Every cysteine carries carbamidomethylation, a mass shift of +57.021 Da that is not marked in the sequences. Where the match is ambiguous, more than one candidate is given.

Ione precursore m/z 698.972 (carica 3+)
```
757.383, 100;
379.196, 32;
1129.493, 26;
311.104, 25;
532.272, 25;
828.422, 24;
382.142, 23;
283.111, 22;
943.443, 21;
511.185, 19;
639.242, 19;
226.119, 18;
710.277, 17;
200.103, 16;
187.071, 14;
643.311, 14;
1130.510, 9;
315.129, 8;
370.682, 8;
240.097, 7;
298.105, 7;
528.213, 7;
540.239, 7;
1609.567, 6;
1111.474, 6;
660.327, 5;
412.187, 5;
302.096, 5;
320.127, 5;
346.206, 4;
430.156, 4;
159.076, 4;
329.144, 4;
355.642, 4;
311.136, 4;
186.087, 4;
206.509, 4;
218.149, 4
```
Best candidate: M(ox)YAEQAQQGEDAPQGEQAK
P(correct): 0.99
Chemical formula: C85H131N25O35S; Share of listed intensity explained: 89%; Backbone bonds with an ion: 13 of 18; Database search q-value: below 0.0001; Species: Pseudomonas aeruginosa; Order taken from the database: M1-Y2, G9-E10, G15-E16, A18-K19
Peak identities: y(2) = 218.149 | y(3) = 346.206 | y(5) = 532.272 | y(6) = 660.327 | y(7) = 757.383 | y(7)²⁺ = 379.196 | y(8) = 828.422 | y(9) = 943.443 | y(11) = 1129.493 | b(2) = 311.104 | b(3) = 382.142 | b(4) = 511.185 | b(5) = 639.242 | b(6) = 710.277 | y(6)-NH3 = 643.311 | y(7)-NH3²⁺ = 370.682 | a(2) = 283.111 | int. GE-CO = 159.076 | int. QG = 186.087 | int. GE = 187.071 | int. QA = 200.103 | int. PQ = 226.119 | int. GED = 302.096 | int. AEQ-H2O = 311.136 | int. QGE = 315.129 | int. AEQ = 329.144 | int. QGED = 430.156 | int. PQGEQ = 540.239

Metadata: The biological source of the sample is Pseudomonas aeruginosa PAO1. Experimental condition: material: cells; medium: M9 minimal medium; time: 16 h (mid-log phase). Digested with trypsin. What were the spectra measured on? Q Exactive.